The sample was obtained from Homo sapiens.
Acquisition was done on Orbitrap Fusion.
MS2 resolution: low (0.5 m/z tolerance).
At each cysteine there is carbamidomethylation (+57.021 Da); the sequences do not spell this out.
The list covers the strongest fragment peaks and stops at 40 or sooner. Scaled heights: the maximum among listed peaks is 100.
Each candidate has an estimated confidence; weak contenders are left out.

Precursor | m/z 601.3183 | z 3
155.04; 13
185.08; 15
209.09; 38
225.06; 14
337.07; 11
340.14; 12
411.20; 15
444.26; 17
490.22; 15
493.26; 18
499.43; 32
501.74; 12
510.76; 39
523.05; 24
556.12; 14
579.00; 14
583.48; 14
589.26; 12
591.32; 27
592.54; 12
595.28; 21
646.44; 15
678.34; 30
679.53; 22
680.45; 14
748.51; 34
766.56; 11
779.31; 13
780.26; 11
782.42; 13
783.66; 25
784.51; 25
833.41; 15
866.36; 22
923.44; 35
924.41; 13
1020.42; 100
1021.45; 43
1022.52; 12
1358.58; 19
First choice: K(+8.01)VAHSDK(+8.01)PGSTSTASFR(+10.01), firm
Modifications: a heavy SILAC label on K1, a heavy SILAC label on K7 and a heavy SILAC label on R17
Chemical formula: C57[13C]18H122N16[15N]8O26
Calculated mass: 1800.9329 Da
Mass error: +0.1 ppm
Share of listed intensity explained: 69%
Cleavages seen: 13 of 16
From protein: Vesicle-associated membrane protein-associated protein A (VAPA, Q9P0L0)
Protein positions: 205-221
Organism: Homo sapiens
Measured neutral mass: 1800.933 Da
Order taken from the database: S5-D6, A14-F16
Annotation:
- 185.08: y1
- 490.22: y4
- 591.32: y5
- 678.34: y6
- 340.14: y6^2+
- 779.31: y7
- 866.36: y8
- 923.44: y9
- 1020.42: y10
- 510.76: y10^2+
- 579.00: y11^2+
- 1358.58: y13
- 748.51: y14^2+
- 499.43: y14^3+
- 523.05: y15^3+
- 833.41: y16^2+
- 556.12: y16^3+
- 444.26: b4
- 646.44: b6
- 782.42: b7
- 501.74: y10-18^2+
- 595.28: parent-18^3+
- 924.41: y9 iso1
- 1021.45: y10 iso1